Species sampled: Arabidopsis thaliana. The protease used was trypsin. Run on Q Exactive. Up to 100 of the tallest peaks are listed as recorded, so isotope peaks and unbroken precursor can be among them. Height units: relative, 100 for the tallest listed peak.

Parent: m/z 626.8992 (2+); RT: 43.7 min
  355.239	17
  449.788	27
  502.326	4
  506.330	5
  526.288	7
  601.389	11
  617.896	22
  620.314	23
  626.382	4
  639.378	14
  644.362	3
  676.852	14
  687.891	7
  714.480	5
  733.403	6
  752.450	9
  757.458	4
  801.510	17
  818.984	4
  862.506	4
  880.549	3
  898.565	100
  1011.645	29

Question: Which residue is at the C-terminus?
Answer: Lysine, i.e. K.

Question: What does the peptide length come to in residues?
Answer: 11 amino acid residues.

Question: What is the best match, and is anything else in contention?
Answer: QLLPSIVELLK
Reliability: very high, 99%

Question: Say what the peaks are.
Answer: y4+ (502.326), y5+ +V (601.389), y6+ +I (714.480), y7+ +S (801.510), y8+ +P (898.565), y8++ (449.788), y9+ +L (1011.645), y9++ (506.330), b3+ +QLL (355.239), y8-H2O+ (880.549), b8-H2O+ (862.506), precursor-H2O++ (617.896), internal PSIVE (526.288), internal PSIVEL (639.378)

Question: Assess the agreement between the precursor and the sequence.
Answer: We calculate m/z 626.8974, so the error is +2.9 ppm.

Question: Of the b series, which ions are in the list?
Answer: b3.